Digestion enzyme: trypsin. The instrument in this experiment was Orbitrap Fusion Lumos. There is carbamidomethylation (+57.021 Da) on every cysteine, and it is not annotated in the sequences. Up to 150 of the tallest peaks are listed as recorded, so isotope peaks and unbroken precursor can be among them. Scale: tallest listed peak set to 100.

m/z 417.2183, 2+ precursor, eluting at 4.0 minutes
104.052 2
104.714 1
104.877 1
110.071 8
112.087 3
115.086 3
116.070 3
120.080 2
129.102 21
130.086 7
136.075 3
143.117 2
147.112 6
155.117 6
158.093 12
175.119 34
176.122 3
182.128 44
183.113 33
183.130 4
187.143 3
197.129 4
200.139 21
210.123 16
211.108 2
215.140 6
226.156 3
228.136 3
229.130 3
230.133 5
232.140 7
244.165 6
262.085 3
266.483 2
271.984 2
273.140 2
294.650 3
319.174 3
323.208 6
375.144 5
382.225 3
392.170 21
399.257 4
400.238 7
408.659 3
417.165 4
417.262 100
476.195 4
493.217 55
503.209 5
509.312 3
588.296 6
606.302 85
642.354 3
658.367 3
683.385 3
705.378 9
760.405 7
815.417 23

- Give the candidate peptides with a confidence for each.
  QVLTCGR (prob. 99%)

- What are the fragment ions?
  imm. R-NH3 112.087, y1-NH3+ 158.093, y1+ 175.119, y1+ isotope 176.122, internal-LT-CO 187.143, internal-LT-H2O 197.129, a2+ 200.139, b2-H2O+ 210.123, b2-NH3+ 211.108, internal-LT 215.140, b2+ 228.136, y2+ 232.140, internal-TC 262.085, y5-H2O++ 294.650, b3-H2O+ 323.208, y3-NH3+ 375.144, y3+ 392.170, y4-NH3+ 476.195, y4+ 493.217, y5-H2O+ 588.296, y5+ 606.302, y6+ 705.378

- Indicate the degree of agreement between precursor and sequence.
  Theoretical m/z = 417.2185, thus error = -0.6 ppm.

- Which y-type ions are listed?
  y1, y2, y3, y4, y5 and y6.

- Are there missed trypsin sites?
  Zero missed sites.

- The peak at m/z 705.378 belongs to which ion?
  The m/z 705.378 peak is y6+, meaning the last 6 residues (VLTCGR), charge 1+.